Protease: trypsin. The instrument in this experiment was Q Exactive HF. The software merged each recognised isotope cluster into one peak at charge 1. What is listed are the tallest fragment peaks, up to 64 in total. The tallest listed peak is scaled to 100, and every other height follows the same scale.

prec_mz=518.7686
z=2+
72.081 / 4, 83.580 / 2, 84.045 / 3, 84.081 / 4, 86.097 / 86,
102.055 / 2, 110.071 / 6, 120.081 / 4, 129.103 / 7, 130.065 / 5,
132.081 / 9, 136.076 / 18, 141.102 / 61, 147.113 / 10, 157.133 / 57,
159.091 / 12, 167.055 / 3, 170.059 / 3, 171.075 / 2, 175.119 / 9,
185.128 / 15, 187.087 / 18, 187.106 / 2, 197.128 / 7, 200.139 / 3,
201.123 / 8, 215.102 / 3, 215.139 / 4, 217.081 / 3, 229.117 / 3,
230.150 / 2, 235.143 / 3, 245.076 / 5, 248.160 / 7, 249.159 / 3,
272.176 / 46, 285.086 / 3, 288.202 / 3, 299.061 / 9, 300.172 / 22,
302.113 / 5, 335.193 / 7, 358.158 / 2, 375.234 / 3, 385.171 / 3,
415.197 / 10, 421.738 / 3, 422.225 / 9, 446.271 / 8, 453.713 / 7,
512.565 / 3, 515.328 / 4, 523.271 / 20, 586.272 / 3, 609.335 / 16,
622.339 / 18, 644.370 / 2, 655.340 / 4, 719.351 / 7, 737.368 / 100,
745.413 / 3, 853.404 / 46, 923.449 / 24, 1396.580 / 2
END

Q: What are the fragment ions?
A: y1 = 147.113 | y2 = 248.160 | y3 = 335.193 | y4 = 422.225 | y5 = 523.271 | y6 = 622.339 | y7 = 737.368 | y8 = 923.449 | b2 = 300.172 | b3 = 415.197 | y1-H2O = 129.103 | y2-H2O = 230.150 | y7-H2O = 719.351 | y8-NH3^2 = 453.713 | a2 = 272.176 | internal-DV-CO = 187.106 | internal-VT = 201.123 | internal-DV = 215.102 | internal-WD = 302.113 | V immonium = 72.081 | K-NH3 immonium = 84.081 | L/I immonium = 86.097 | W immonium = 159.091

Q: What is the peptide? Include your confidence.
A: LWDVTSSTK (confidence 99%)